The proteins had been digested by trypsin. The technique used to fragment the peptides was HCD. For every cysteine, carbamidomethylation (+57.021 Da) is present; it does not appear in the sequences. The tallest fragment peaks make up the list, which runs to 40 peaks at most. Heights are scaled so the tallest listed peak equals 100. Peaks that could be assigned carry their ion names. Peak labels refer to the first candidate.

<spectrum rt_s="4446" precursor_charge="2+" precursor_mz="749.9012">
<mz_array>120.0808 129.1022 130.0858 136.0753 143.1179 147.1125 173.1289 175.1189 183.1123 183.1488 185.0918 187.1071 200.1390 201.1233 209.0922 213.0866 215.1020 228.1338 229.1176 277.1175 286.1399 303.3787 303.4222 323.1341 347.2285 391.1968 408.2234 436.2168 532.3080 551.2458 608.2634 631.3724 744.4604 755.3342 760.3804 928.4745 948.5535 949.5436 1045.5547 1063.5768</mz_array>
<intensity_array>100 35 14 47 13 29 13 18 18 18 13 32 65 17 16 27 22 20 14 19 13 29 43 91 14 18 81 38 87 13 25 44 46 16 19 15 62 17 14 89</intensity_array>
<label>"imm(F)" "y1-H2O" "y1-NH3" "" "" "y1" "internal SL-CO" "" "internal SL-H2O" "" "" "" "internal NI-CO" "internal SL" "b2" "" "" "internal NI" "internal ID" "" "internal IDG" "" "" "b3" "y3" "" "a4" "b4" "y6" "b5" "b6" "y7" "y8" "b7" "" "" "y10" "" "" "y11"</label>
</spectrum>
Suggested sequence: (pyro)-QPNIDGFLVGGASLK
Posterior probability: 99%
PTMs: cyclisation to pyroglutamate on the N-terminus
Calculated monoisotopic mass: 1497.7827 Da
Precursor error: +3.4 ppm
Matched intensity: 72%